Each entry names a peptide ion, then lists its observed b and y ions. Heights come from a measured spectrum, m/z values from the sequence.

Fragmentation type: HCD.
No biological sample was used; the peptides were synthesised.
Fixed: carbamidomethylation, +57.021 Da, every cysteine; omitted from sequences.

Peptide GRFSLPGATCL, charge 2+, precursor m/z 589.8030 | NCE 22
132.102 6 "y1"
214.130 2 "b2"
292.133 55 "y2"
361.198 2 "b3"
393.180 24 "y3"
393.716 8 "b8 2+"
444.240 12 "b9 2+"
448.230 5 "b4"
464.217 2 "y4"
521.239 2 "y5"
524.256 27 "b10 2+"
561.314 100 "b5"
618.292 93 "y6"
658.367 5 "b6"
715.389 5 "b7"
731.376 4 "y7"
786.426 49 "b8"
887.473 71 "b9"
1047.504 12 "b10"

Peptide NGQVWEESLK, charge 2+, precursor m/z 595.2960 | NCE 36
147.113 20 "y1"
172.072 31 "b2"
260.197 12 "y2"
300.130 63 "b3"
347.229 35 "y3"
396.200 2 "y6 2+"
399.199 8 "b4"
476.271 34 "y4"
605.314 47 "y5"
791.393 100 "y6"
890.462 55 "y7"
1018.520 4 "y8"
1075.542 4 "y9"

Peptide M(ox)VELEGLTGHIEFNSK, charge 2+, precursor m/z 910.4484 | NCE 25
376.154 50 "b3"
787.396 50 "y14 2+"
931.463 50 "y8"
1032.511 50 "y9"
1083.514 25 "b10"
1202.616 100 "y11"
1331.659 50 "y12"

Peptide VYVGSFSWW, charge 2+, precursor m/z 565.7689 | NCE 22
205.097 100 "y1"
263.139 28 "b2"
362.207 9 "b3"
391.176 13 "y2"
478.208 10 "y3"
653.329 9 "b6"
740.361 9 "b7"
769.330 8 "y6"
868.399 16 "y7"
926.441 23 "b8"

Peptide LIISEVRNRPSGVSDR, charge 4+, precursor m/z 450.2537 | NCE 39
175.119 67 "y1"
227.175 10 "b2"
290.146 2 "y2"
359.180 3 "y7 2+"
377.178 5 "y3"
381.871 2 "y10 3+"
414.894 27 "y11 3+"
437.230 3 "y8 2+"
457.908 2 "y12 3+"
476.246 3 "y4"
486.918 19 "y13 3+"
494.252 5 "y9 2+"
524.613 100 "y14 3+"
533.268 9 "y5"
562.308 32 "y15 3+"
620.300 8 "y6"
717.353 31 "y7"
786.416 1 "y14 2+"

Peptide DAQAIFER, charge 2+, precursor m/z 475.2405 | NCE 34
175.119 37 "y1"
187.071 34 "b2"
282.661 3 "y4 2+"
304.162 13 "y2"
315.130 25 "b3"
386.167 14 "b4"
451.230 61 "y3"
564.314 60 "y4"
635.351 100 "y5"
763.410 22 "y6"

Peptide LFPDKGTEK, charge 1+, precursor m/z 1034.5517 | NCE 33
147.113 50 "y1"
261.160 79 "b2"
276.155 100 "y2"
759.404 47 "b7"
888.446 25 "b8"